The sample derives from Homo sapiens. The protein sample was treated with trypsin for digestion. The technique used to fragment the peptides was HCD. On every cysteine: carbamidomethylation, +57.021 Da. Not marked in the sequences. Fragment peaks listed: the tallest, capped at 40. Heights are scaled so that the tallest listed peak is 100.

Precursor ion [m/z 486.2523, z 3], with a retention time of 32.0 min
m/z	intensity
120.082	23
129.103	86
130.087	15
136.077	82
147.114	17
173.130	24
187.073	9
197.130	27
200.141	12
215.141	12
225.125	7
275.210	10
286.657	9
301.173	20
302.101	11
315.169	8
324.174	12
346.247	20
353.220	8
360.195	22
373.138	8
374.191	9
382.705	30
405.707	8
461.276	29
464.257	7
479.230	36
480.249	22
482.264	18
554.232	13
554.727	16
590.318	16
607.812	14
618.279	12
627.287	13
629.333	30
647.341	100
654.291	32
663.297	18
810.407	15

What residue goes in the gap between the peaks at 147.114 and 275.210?
The match is lysine (K): gap 128.096, residue mass 128.095.

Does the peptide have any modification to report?
Modified: yes (acetylation on the N-terminus).

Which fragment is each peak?
ion	m/z
y1 +K	147.114
y2 +K	275.210
y3 +A	346.247
y4 +D	461.276
y5 +E	590.318
y10(2+)	607.812
b5	647.341
b5(2+)	324.174
b6 +Y	810.407
b6(2+)	405.707
y1-18	129.103
y1-17	130.087
y5-18(2+)	286.657
b2-18	225.125
b3-18	353.220
b4-18	482.264
b5-18	629.333
b5-18(2+)	315.169
a2	215.141
prec-18(3+)	480.249
int GE	187.073
int AK	200.141
int GED	302.101
int GEDA	373.138
immonium F	120.082
immonium Y	136.077

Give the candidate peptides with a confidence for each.
#1 [Acetyl]-SLKEFYGEDAKK (prob. 99%)

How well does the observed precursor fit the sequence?
Computed m/z 486.2488, giving +7.2 ppm error.

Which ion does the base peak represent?
Identity of m/z 647.341: b5 - the first 5 residues (SLKEF), charge 1+.

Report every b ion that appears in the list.
b5 and b6.